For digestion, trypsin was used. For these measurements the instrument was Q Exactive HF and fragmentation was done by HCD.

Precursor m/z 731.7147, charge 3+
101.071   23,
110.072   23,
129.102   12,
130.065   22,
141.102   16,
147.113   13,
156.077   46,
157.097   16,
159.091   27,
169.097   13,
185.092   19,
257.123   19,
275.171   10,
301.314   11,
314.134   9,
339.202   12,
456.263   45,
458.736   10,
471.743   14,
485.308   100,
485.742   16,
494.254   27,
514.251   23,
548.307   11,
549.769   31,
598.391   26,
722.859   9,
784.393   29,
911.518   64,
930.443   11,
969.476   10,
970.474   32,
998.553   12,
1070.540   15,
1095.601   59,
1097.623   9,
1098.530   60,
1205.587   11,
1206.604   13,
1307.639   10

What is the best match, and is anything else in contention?
APTQRTEWQPSPTDIPLQK (confidence 0.99)

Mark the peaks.
485.308 is y4, 911.518 is y8, 1098.530 is b9, 1095.601 is y10, 456.263 is y8^2, 970.474 is b8, 549.769 is b9^2, 784.393 is b7, 159.091 is immonium W, 598.391 is y5, 101.071 is immonium Q, 185.092 is internal-PS, 157.097 is internal-PS-CO, 485.742 is b8^2, 141.102 is a2, 1070.540 is a9, 147.113 is y1, 169.097 is b2, 339.202 is internal-PLQ, 998.553 is y9, 129.102 is y1-H2O, 548.307 is y10^2, 275.171 is y2, 314.134 is internal-PTD

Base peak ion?
The ion y4 accounts for m/z 485.308: the last 4 residues (PLQK), charge 1+.

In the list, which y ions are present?
y1, y2, y4, y5, y8, y9 and y10.

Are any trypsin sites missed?
1 skipped, after R5.

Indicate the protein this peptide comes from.
Ankyrin-2 (Ank2, Q8C8R3), residues 3305 to 3323.